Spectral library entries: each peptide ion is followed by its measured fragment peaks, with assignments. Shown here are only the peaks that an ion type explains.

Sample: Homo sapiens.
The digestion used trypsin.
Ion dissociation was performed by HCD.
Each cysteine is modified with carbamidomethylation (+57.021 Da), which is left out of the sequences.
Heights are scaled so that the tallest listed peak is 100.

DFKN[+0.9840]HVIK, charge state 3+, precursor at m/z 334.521
110.072 = 17 "imm H"
120.082 = 99 "imm F"
129.103 = 99 "y1-H2O+"
130.087 = 50 "y1-NH3+"
147.114 = 69 "y1+"
209.140 = 4 "int HV-CO"
235.109 = 100 "a2+"
237.136 = 12 "int HV"
248.667 = 12 "y4++"
253.095 = 18 "int N[+0.9840]H"
260.199 = 39 "y2+"
296.178 = 75 "y7+++"
306.181 = 20 "y5++"
322.147 = 12 "b5++"
328.519 = 14 "precursor-H2O+++"
352.163 = 24 "int N[+0.9840]HV"
359.267 = 20 "y3+"
361.716 = 28 "y6-NH3++"
370.229 = 44 "y6++"
381.191 = 8 "int KN[+0.9840]H"
443.765 = 21 "y7++"
480.257 = 16 "int KN[+0.9840]HV"
496.325 = 15 "y4+"
528.260 = 9 "int FKN[+0.9840]H"
611.358 = 26 "y5+"
625.279 = 8 "b5-H2O+"
643.285 = 26 "b5+"
739.447 = 11 "y6+"
742.362 = 8 "b6+"
Est. probability: 99%

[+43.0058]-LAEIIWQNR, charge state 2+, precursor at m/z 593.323
129.102 = 38 "a1+"
157.097 = 50 "b1+"
158.093 = 3 "y1-NH3+"
159.092 = 6 "imm W"
173.092 = 4 "int AE-CO"
175.119 = 16 "y1+"
199.181 = 4 "int II-CO"
200.140 = 2 "a2+"
201.087 = 26 "int AE"
215.139 = 7 "int EI-CO"
227.176 = 3 "int II"
228.134 = 62 "b2+"
243.134 = 6 "int EI"
272.135 = 8 "y2-NH3+"
272.176 = 2 "int IW-CO"
289.162 = 11 "y2+"
300.170 = 4 "int IW"
302.154 = 1 "y4++"
314.171 = 28 "int AEI"
315.145 = 7 "int WQ"
329.182 = 5 "a3+"
357.177 = 63 "b3+"
358.696 = 2 "y5++"
399.209 = 2 "y3-H2O+"
400.194 = 9 "y3-NH3+"
417.220 = 21 "y3+"
427.254 = 4 "int AEII"
428.228 = 2 "int IWQ"
429.187 = 2 "int WQN"
470.261 = 12 "b4+"
586.274 = 12 "y4-NH3+"
603.300 = 83 "y4+"
699.357 = 8 "y5-NH3+"
716.384 = 100 "y5+"
812.439 = 4 "y6-NH3+"
829.468 = 52 "y6+"
940.503 = 4 "y7-H2O+"
941.484 = 3 "y7-NH3+"
958.511 = 34 "y7+"
1011.530 = 2 "b8+"
1029.547 = 46 "y8+"
Est. probability: 99%

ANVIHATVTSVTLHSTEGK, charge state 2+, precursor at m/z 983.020
186.087 = 26 "b2+"
204.134 = 9 "y2+"
285.155 = 71 "b3+"
398.238 = 11 "b4+"
434.222 = 14 "y4+"
507.303 = 9 "a5+"
521.250 = 12 "y5+"
535.300 = 50 "b5+"
606.335 = 44 "b6+"
658.315 = 41 "y6+"
707.381 = 14 "b7+"
775.398 = 13 "y15-H2O++"
784.402 = 100 "y15++"
788.439 = 15 "b8-H2O+"
840.933 = 40 "y16++"
872.447 = 36 "y8+"
909.966 = 14 "b18++"
974.008 = 43 "precursor-H2O++"
974.525 = 46 "precursor-NH3++"
1058.533 = 10 "y10+"
1075.591 = 9 "b11-H2O+"
1159.580 = 44 "y11+"
1258.662 = 15 "y12+"
1359.724 = 52 "y13+"
1430.752 = 55 "y14+"
1567.785 = 75 "y15+"
Est. probability: 99%

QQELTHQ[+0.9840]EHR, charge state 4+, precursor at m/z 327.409
110.071 = 62 "imm H"
112.087 = 8 "imm R-NH3"
156.592 = 7 "y2++"
158.092 = 7 "y1-NH3+"
175.119 = 69 "y1+"
197.128 = 23 "int LT-H2O"
215.140 = 11 "int LT"
239.114 = 65 "b2-H2O+"
240.098 = 27 "b2-NH3+"
267.107 = 10 "int HQ[+0.9840]"
276.630 = 19 "y4-H2O++"
312.177 = 53 "y2+"
345.160 = 8 "y5-H2O++"
354.163 = 100 "y5++"
368.156 = 40 "b3-H2O+"
369.140 = 8 "b3-NH3+"
395.683 = 23 "y6-H2O++"
396.151 = 7 "int HQ[+0.9840]E"
404.688 = 56 "y6++"
423.210 = 8 "y3-H2O+"
441.220 = 44 "y3+"
516.746 = 13 "y8-H2O++"
552.252 = 16 "y4-H2O+"
570.262 = 73 "y4+"
707.324 = 15 "y5+"
Est. probability: 98%

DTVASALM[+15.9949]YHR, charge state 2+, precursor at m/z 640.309
136.076 = 12 "imm Y"
175.119 = 39 "y1+"
189.087 = 14 "a2+"
199.072 = 31 "b2-H2O+"
217.082 = 65 "b2+"
298.140 = 97 "b3-H2O+"
316.150 = 46 "b3+"
387.187 = 31 "b4+"
447.219 = 12 "y7++"
456.209 = 9 "b5-H2O+"
475.244 = 29 "y3+"
482.737 = 29 "y8++"
532.271 = 14 "y9++"
558.280 = 11 "y4-CH4SO+"
608.312 = 26 "precursor-CH4SO++"
622.281 = 35 "y4+"
735.360 = 55 "y5+"
829.430 = 58 "y7-CH4SO+"
893.434 = 100 "y7+"
900.466 = 80 "y8-CH4SO+"
964.467 = 100 "y8+"
1063.544 = 17 "y9+"
Est. probability: 99%

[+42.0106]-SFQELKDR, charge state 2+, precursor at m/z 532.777
120.082 = 100 "imm F"
130.051 = 3 "b1+"
175.120 = 48 "y1+"
258.110 = 10 "int QE"
259.110 = 34 "b2-H2O+"
276.136 = 35 "int FQ"
290.148 = 20 "y2+"
321.684 = 4 "y5-H2O++"
385.714 = 19 "y6-H2O++"
386.207 = 26 "y6-NH3++"
387.167 = 5 "b3-H2O+"
388.154 = 4 "b3-NH3+"
394.720 = 12 "y6++"
405.180 = 17 "b3+"
418.244 = 28 "y3+"
468.253 = 42 "y7++"
523.768 = 11 "precursor-H2O++"
524.266 = 15 "precursor-NH3++"
642.363 = 13 "y5-H2O+"
660.372 = 85 "y5+"
770.423 = 7 "y6-H2O+"
771.406 = 26 "y6-NH3+"
788.431 = 46 "y6+"
890.437 = 5 "b7+"
935.503 = 8 "y7+"
Est. probability: 99%